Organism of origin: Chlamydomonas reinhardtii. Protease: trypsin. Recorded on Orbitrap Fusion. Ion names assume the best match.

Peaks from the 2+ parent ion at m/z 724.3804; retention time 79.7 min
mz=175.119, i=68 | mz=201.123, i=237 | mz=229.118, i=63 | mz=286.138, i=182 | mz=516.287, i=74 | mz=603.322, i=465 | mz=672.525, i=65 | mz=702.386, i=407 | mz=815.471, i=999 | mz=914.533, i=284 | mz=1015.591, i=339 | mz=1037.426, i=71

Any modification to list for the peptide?
The answer is yes: oxidation on M4.

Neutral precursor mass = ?
1446.746 Da, calculated as (m/z − 1.00728) × 2.

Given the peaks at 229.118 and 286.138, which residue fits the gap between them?
A residue mass of 57.021, that of glycine (G), matches the observed gap of 57.020.

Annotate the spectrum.
175.119 y1 +R
516.287 y4 +QVN
603.322 y5 +S
702.386 y6 +V
815.471 y7 +L
914.533 y8 +V
1015.591 y9 +T
229.118 b2 +DL
286.138 b3 +G
201.123 a2

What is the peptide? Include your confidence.
DLGM(+15.99)TVLVSQVNR 99%

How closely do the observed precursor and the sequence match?
The theoretical m/z is 724.3823, which gives an error of -2.6 ppm.

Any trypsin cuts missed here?
The peptide contains none.